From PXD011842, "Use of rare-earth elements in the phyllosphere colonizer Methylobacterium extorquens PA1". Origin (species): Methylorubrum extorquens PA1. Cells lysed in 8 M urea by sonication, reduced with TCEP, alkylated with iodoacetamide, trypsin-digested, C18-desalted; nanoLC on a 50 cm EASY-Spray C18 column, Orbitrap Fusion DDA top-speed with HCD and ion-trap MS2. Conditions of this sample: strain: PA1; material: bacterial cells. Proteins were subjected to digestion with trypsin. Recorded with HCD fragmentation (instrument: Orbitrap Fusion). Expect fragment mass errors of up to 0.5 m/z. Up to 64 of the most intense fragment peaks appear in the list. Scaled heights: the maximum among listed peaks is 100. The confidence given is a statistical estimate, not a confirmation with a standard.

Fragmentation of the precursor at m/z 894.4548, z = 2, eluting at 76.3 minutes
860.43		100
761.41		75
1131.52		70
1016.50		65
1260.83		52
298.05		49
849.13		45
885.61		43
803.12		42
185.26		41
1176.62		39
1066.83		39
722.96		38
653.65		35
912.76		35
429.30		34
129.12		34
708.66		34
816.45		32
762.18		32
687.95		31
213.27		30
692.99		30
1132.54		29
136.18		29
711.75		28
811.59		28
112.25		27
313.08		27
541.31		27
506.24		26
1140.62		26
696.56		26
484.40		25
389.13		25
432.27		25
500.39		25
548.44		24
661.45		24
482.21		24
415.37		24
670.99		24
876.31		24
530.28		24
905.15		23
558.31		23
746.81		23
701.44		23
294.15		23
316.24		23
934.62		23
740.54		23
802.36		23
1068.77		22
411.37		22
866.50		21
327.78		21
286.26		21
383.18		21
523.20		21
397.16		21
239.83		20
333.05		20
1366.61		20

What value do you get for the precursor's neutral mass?
1786.895 Da, calculated as (m/z − 1.00728) × 2.

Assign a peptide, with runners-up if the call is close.
VLDSLEDGVVTLDAEGR
Confidence: high
Close rivals: none

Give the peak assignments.
y8 860.43, y7 761.41, y11 1131.52, y10 1016.50, prec-H2O 2+ 885.61, a2 185.26, b2 213.27, y11 iso1 1132.54, y4 432.27, b4 415.37, y5-NH3 530.28, b4-H2O 397.16

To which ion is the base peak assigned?
What appears at m/z 860.43 is y8, namely the last 8 residues (VTLDAEGR), charge 1+.

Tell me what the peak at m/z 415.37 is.
mz=415.37; ion=b4; description=the first 4 residues (VLDS), charge 1+

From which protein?
histidine kinase (TK0001_3326, A0A2N9ARG5), residues 511 to 527.

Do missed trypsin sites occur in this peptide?
Zero missed sites.